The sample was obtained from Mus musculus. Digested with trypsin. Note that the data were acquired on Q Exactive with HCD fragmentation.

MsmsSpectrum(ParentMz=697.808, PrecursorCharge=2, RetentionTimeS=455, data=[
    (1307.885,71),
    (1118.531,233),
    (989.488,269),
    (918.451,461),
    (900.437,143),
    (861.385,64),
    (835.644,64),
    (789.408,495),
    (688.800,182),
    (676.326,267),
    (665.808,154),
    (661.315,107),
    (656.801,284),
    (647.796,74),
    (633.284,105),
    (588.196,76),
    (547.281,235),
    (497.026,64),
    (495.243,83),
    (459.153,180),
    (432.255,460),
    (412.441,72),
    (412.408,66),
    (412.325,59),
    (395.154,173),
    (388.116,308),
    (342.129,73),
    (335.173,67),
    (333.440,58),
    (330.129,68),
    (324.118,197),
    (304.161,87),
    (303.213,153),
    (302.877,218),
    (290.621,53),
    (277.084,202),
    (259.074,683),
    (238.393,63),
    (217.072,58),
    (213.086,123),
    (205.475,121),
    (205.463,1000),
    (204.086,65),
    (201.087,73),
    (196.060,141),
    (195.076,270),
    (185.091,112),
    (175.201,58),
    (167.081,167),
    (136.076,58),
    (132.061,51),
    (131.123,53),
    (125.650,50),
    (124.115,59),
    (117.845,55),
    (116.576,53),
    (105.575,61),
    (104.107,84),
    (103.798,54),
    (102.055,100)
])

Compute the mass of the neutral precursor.
That works out to 1393.601 Da: (m/z − 1.00728) × 2.

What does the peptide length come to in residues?
11 amino acid residues.

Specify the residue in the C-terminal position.
Lysine (K)

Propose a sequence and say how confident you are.
EM[+15.9949]EAELEDERK
Probability: 0.99

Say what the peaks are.
a1	102.055
internal EA	201.087
b2-64	213.086
b2-18	259.074
b2	277.084
y2	303.213
internal EAE	330.129
b3-64	342.129
b3-18	388.116
y3	432.255
b4-18	459.153
y8^2	495.243
y4	547.281
b5-18	588.196
y10^2	633.284
prec-64^2	665.808
y5	676.326
prec-18^2	688.800
y6	789.408
y7-18	900.437
y7	918.451
y8	989.488
y9	1118.531

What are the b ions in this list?
b2.

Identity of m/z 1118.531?
Peak m/z 1118.531 -> y9: the last 9 residues (EAELEDERK), charge 1+.

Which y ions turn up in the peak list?
y2, y3, y4, y5, y6, y7, y8, y9 and y10.

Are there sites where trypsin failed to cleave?
The sequence shows 1: after R10.